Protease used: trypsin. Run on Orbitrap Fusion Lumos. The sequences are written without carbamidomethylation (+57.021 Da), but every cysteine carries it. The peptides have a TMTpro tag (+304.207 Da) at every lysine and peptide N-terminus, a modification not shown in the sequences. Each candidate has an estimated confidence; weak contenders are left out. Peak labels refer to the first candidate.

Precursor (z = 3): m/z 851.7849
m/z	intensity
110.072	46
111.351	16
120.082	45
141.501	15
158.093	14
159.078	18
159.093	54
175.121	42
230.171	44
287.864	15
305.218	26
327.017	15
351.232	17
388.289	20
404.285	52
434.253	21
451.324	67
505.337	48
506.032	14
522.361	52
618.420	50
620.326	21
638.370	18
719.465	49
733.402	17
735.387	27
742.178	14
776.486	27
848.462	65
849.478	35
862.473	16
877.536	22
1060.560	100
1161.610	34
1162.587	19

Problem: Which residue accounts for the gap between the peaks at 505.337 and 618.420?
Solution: The step is 113.083; leucine or isoleucine (L/I) has residue mass 113.084 and matches it.

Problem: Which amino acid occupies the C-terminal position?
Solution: That is arginine (R).

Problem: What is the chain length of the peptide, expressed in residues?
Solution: Residues: 20.

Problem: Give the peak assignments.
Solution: y1 +R 175.121; y6 735.387; y7 +L 848.462; y9 +PD 1060.560; y10 +T 1161.610; b1 +V 404.285; b2 +T 505.337; b3 +I 618.420; b4 +T 719.465; b5 +G 776.486; b6 +T 877.536; y1-NH3 158.093; internal TG 159.078; immonium W 159.093; intact tag 305.218

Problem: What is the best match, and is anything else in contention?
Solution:
  VTITGTSQNWTPDLTNLMTR - 99%

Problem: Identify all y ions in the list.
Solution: y1, y6, y7, y9 and y10.

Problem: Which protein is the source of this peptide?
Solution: Olfactory marker protein (Omp, Q64288), residues 78 to 97.